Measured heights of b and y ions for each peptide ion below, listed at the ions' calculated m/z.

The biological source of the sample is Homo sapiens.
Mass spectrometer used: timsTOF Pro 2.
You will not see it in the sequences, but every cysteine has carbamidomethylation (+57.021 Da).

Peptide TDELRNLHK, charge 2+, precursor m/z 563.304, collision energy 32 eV
(1024.553 45) = y8
(979.496 52) = b8
(842.437 100) = b7
(729.353 64) = b6
(667.400 48) = y5
(615.310 86) = b5
(284.172 71) = y2

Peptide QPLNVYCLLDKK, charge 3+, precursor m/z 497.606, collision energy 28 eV
(1038.565 29) = y8
(988.492 74) = b8
(939.497 41) = y7
(776.433 8) = y6
(633.350 77) = y10++
(616.403 38) = y5
(576.808 60) = y9++
(519.786 98) = y8++
(503.319 52) = y4
(470.252 84) = y7++
(390.235 17) = y3
(388.720 100) = y6++
(275.208 49) = y2

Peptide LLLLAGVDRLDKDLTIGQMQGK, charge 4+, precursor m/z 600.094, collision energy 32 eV
(1422.832 28) = b13
(1090.556 40) = y10
(1029.554 91) = y19++
(973.012 100) = y18++
(937.494 26) = y17++
(862.445 34) = y8
(801.935 36) = y14++
(761.397 50) = y7
(648.313 46) = y6
(463.233 62) = y4
(227.175 56) = b2

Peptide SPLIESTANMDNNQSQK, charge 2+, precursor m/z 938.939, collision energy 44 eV
(1579.702 65) = y14
(1515.674 38) = b14
(1466.618 64) = y13
(1337.575 39) = y12
(1250.543 39) = y11
(1159.530 36) = b11
(1149.495 59) = y10
(1078.458 59) = y9
(964.415 49) = y8
(913.463 39) = b9
(833.375 46) = y7
(799.420 71) = b8
(728.383 77) = b7
(718.348 11) = y6
(627.335 49) = b6
(604.305 68) = y5
(540.303 100) = b5
(411.260 62) = b4
(362.203 90) = y3
(298.176 78) = b3
(275.171 75) = y2

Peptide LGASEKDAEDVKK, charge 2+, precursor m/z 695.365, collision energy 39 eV
(1276.638 32) = y12
(1219.616 36) = y11
(1148.579 11) = y10
(1115.521 62) = b11
(1061.547 70) = y9
(1016.453 31) = b10
(932.505 44) = y8
(901.426 59) = b9
(804.410 25) = y7
(701.346 67) = b7
(689.383 60) = y6
(586.320 80) = b6
(489.303 99) = y4
(458.225 100) = b5
(374.276 80) = y3
(275.208 86) = y2

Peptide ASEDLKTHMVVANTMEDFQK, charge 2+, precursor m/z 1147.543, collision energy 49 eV
(1650.761 100) = y14
(1211.609 13) = b11
(1112.541 57) = b10
(1083.478 97) = y9
(745.373 45) = b7